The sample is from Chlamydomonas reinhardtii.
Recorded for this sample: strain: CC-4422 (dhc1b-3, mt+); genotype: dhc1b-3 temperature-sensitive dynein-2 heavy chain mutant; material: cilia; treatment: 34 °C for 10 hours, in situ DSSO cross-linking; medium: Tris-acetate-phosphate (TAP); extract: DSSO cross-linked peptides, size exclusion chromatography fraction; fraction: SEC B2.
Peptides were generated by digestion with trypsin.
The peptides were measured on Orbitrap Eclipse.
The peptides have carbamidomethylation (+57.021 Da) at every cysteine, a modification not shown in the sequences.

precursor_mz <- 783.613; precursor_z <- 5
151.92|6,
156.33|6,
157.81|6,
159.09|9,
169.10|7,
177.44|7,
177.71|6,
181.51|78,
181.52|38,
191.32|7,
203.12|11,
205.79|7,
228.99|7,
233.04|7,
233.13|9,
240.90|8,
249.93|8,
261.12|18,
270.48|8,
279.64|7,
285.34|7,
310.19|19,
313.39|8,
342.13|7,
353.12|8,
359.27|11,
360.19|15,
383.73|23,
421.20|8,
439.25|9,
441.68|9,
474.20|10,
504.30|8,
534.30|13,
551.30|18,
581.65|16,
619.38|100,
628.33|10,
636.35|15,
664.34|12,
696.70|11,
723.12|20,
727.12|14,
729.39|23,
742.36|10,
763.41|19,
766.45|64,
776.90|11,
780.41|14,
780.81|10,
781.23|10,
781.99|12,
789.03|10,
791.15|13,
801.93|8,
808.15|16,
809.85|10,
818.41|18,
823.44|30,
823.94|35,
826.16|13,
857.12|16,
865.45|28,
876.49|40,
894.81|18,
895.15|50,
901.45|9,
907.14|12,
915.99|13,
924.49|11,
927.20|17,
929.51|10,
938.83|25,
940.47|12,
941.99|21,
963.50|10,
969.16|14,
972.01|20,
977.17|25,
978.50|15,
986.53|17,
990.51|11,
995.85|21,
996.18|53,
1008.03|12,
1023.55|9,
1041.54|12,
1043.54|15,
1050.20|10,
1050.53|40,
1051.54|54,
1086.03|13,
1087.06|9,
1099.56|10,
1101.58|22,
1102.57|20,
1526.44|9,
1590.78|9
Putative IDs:
  DGLQIHVLPAKPFNDPASANVIRDIMDGYFPYVLK [90%]
PTMs: none
Chemical formula: C181H277N45O50S
Calculated mass: 3913.0237 Da
Matched intensity: 41%
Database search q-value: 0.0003
From protein: UBX domain-containing protein (CHLRE_06g293900v5, A0A2K3DQG3)
Position in protein: 419-453
Order not shown by the fragments: D1-H6, P9-D15, A17-A19, I22-D24, M26-D27, P31-Y32, V33-K35
Peak annotations: {"y5": 619.38, "y6": 766.45, "b28^3 iso1": 996.18, "b25^3 iso1": 895.15, "b8": 876.49, "b15^2 iso1": 823.94, "b15^2": 823.44, "y14^2": 865.45, "y6^2": 383.73, "b18-H2O^2": 941.99, "b28^3": 995.85, "y16^2": 972.01, "y5^2": 310.19, "b7": 763.41, "b25^3": 894.81, "y8": 986.53, "b24^3": 857.12, "b16^3": 581.65, "b20^2": 1043.54, "int PYV": 360.19, "b6": 664.34, "y3": 359.27, "y16-NH3^2": 963.50, "y7": 929.51, "int PFND": 474.20, "b29^3": 1050.20}